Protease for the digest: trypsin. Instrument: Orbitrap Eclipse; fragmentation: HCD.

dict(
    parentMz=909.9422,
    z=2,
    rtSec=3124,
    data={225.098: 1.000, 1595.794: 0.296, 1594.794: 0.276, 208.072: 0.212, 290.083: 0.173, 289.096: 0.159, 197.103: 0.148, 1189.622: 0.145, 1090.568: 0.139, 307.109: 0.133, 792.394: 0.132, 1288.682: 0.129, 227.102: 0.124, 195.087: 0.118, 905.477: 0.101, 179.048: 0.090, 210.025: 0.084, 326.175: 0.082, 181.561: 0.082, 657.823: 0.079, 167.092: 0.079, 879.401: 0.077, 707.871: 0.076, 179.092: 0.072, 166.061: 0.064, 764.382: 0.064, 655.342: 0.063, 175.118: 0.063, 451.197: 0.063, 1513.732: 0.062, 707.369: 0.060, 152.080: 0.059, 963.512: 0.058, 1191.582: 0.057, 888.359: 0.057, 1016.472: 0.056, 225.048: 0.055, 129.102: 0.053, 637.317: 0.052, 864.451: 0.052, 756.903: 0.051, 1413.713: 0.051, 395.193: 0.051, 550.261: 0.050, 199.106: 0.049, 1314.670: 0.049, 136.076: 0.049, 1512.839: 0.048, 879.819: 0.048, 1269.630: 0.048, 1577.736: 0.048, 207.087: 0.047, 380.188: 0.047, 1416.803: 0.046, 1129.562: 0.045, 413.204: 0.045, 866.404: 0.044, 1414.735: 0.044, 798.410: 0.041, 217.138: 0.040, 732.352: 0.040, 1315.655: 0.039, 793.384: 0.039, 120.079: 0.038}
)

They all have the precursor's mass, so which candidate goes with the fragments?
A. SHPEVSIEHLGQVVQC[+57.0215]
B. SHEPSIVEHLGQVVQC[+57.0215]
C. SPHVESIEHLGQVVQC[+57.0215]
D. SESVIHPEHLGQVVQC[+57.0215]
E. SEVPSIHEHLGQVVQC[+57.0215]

SHPEVSIEHLGQVVQC[+57.0215] (A). Compare the matched b and y ions: 14 for A, 12 for B, 11 for C, 9 for D and 10 for E.

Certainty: 99%
Peak annotations: 179.048 = y1, 307.109 = y2, 1269.630 = y11, 1594.794 = y14, 225.098 = b2, 451.197 = b4, 550.261 = b5, 1016.472 = b9, 1129.562 = b10, 1314.670 = b12, 657.823 = b12(2+), 1413.713 = b13, 707.369 = b13(2+), 756.903 = b14(2+), 289.096 = y2-18, 290.083 = y2-17, 1577.736 = y14-17, 207.087 = b2-18, 197.103 = a2, 199.106 = internal PE-28, 227.102 = internal PE, 413.204 = internal PEVS, 707.871 = b13(2+) 13C, 1595.794 = y14 13C